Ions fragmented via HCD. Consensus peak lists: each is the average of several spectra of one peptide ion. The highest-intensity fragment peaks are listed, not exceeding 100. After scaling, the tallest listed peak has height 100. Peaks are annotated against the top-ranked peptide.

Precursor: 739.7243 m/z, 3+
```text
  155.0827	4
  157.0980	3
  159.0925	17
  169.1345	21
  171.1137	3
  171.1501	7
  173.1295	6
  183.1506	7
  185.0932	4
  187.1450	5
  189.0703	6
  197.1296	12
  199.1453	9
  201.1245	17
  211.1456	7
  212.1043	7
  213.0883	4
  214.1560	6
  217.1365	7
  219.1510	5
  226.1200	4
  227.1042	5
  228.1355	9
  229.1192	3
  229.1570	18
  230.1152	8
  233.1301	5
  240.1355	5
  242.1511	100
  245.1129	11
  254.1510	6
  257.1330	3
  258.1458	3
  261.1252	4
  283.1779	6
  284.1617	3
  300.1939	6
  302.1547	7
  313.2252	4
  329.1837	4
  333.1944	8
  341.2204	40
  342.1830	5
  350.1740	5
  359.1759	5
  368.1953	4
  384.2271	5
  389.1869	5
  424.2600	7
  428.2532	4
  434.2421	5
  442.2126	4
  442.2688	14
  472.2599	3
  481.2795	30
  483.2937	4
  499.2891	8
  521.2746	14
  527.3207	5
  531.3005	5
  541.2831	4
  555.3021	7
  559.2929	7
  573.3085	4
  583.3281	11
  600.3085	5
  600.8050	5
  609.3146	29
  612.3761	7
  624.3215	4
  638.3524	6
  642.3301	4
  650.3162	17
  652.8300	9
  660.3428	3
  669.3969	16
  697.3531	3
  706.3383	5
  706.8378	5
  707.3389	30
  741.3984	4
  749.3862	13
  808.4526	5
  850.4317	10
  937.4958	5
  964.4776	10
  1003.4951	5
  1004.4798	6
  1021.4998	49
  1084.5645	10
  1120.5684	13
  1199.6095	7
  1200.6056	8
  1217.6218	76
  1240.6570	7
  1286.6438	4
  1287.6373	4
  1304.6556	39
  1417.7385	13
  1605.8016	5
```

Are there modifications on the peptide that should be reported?
Yes, specifically carbamylation on the N-terminus.

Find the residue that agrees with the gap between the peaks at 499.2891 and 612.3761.
Between the peaks lies a gap of 113.0870, matching leucine or isoleucine (L/I), for which the residue mass is 113.0841.

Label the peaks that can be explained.
242.15 b2+
1217.62 y11+
1021.50 y9+
341.22 b3+
1304.66 y12+
481.28 b5-H2O+
609.31 y11++
169.13 int PV-CO
201.12 int VT
650.32 y5+
159.09 immonium W
669.40 b7+
521.27 y4+
442.27 b4+
749.39 y6+
1120.57 y10+
1417.74 y13+
197.13 int PV
850.43 y7+
964.48 y8+
652.83 y12++
228.14 int GLG
199.15 int VV
333.19 y2+
1200.61 y11-NH3+
499.29 b5+
171.15 int VV-CO
1199.61 y11-H2O+
424.26 b4-H2O+
612.38 b6+
302.15 int LGM
300.19 int VVT
214.16 a2+
254.15 int PVG
1004.48 y9-NH3+
189.07 int GM
173.13 int VT-CO
240.14 int VTG-H2O
1003.50 y9-H2O+
389.19 int GMLS
434.24 y3+
1605.80 y15+
600.81 y11-NH3++
600.31 y11-H2O++
359.18 int GLGM
1287.64 y12-NH3+
313.23 a3+
185.09 int SP
1286.64 y12-H2O+
329.18 int TGLG
368.20 int PVGN
171.11 int GL
258.15 int VTG
229.12 int VE
157.10 int VG
284.16 int SPV

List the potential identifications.
#1 [Carbamyl]-VVVTGLGMLSPVGNTVESTWK (99%)